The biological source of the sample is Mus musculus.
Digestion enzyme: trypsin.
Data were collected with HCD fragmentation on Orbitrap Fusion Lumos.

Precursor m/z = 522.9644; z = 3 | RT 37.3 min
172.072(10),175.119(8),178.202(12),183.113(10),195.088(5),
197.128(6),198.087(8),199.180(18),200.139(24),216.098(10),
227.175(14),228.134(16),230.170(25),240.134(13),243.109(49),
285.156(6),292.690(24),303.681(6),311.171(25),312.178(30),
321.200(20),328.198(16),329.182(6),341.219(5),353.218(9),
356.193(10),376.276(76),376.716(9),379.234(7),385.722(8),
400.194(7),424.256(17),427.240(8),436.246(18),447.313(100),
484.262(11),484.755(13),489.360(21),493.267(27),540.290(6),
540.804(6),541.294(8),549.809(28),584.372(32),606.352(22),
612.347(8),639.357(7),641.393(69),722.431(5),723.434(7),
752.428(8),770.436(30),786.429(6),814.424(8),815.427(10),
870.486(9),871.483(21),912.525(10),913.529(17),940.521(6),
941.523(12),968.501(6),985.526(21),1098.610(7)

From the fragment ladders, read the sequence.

Precursor at m/z 522.9644 and 3+, hence neutral mass 1565.871 Da.

y series | from C-terminus | start H2O + H+ (19.018):
y1 376.276: +357.258 = K(+229.16)
y2 447.313: +71.037 = A
y3 584.372: +137.059 = H
y4 641.393: +57.021 = G
y5 770.436: +129.043 = E
y6 871.483: +101.047 = T
y7 985.526: +114.043 = N
y8 1098.610: +113.084 = L/I
From: last y ion; to: whole peptide (MH+); difference: 468.27 = a gap of unknown composition

The b series goes from the N-terminus, and its starting value is a proton (1.007):
b 243.109: +242.102 = a gap that could be N + Q
b 356.193: +113.084 = L/I

b 356.193 plus y 1098.610 differs from the neutral mass plus two protons by 113.08 = L/I

What the steps support is [gap 242.102]LLLNTEGHAK[TMT6plex]; they leave the rest open. Any L could be I.

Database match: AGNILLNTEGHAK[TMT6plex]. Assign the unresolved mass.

242.102: AGN, 242.102 by calculation
Total: 1565.873 Da calculated, 1565.871 Da from the precursor.

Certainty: confident
Marked peaks: 172.07 [internal-GN], 195.09 [internal-GH], 198.09 [internal-NT-H2O], 199.18 [internal-IL-CO], 200.14 [internal-NI-CO], 216.10 [internal-NT], 227.18 [internal-IL], 228.13 [internal-NI], 230.17 [cleaved tag], 243.11 [b3], 285.16 [internal-GNI], 292.69 [y3++], 311.17 [internal-LNT-H2O], 321.20 [y4++], 328.20 [a4], 329.18 [internal-LNT], 341.22 [internal-NIL], 356.19 [b4], 376.28 [y1], 376.72 [y5-H2O++], 385.72 [y5++], 427.24 [y6-H2O++], 436.25 [y6++], 447.31 [y2], 484.26 [y7-H2O++], 484.76 [y7-NH3++], 493.27 [y7++], 540.80 [y8-H2O++], 541.29 [y8-NH3++], 549.81 [y8++], 584.37 [y3], 606.35 [y9++], 641.39 [y4], 752.43 [y5-H2O], 770.44 [y5], 871.48 [y6], 968.50 [y7-NH3], 985.53 [y7], 1098.61 [y8]